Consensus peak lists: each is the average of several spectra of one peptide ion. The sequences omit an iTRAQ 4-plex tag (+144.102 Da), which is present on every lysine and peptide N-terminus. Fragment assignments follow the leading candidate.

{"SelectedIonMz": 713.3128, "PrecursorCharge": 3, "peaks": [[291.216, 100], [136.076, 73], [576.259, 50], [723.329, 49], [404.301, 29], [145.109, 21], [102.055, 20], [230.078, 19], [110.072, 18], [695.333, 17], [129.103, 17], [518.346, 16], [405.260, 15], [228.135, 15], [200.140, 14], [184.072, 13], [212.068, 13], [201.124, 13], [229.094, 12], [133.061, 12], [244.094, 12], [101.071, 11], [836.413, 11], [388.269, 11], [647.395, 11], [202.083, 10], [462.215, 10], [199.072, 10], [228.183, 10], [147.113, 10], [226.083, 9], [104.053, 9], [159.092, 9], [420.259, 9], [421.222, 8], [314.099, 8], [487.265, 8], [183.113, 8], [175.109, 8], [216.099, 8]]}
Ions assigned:
  291.216 y1
  404.301 y2
  518.346 y3
  462.215 b3
  576.259 b4
  723.329 b5
  836.413 b6
  695.333 a5
  102.055 imm(E)
  104.053 imm(M)
  145.109 intact tag
Candidate: GEMNFLEDT(ph)DDENLK
Estimated probability: 99%
Next best: none close
Mods: phosphorylation on T9
Calculated mass: 2136.9166 Da
Intensity explained: 46%

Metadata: This sample is of Plasmodium falciparum origin. Note that fragmentation was by HCD.